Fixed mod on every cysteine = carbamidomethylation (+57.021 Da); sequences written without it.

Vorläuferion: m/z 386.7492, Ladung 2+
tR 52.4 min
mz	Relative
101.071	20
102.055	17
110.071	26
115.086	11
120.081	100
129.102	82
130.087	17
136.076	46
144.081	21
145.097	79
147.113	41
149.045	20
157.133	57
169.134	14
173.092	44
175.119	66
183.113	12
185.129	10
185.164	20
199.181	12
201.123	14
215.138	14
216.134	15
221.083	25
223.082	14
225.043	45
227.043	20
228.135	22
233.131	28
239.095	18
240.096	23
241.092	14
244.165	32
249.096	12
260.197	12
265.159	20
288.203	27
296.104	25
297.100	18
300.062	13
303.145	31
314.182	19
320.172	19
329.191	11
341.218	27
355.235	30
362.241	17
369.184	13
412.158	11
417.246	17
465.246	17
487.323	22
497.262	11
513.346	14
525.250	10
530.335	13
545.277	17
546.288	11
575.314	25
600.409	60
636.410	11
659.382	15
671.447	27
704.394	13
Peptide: TAINILK
Estimated confidence: 75%
Other candidates: TAINLIK (confidence 25%)
Mass alone cannot separate the I and L versions.
Explained peaks (top candidate):
147.113	y1
260.197	y2
487.323	y4
244.165	y4(2+)
600.409	y5
671.447	y6
173.092	b2
129.102	y1-H2O
130.087	y1-NH3
145.097	a2
341.218	int INI

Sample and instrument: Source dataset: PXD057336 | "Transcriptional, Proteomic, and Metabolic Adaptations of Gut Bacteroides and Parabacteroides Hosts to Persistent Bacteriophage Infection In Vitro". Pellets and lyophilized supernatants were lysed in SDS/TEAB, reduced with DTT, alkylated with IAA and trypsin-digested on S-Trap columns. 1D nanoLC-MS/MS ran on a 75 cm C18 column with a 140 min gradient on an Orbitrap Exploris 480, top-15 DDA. Protease: trypsin. Instrument and fragmentation method: Orbitrap Exploris 480, HCD.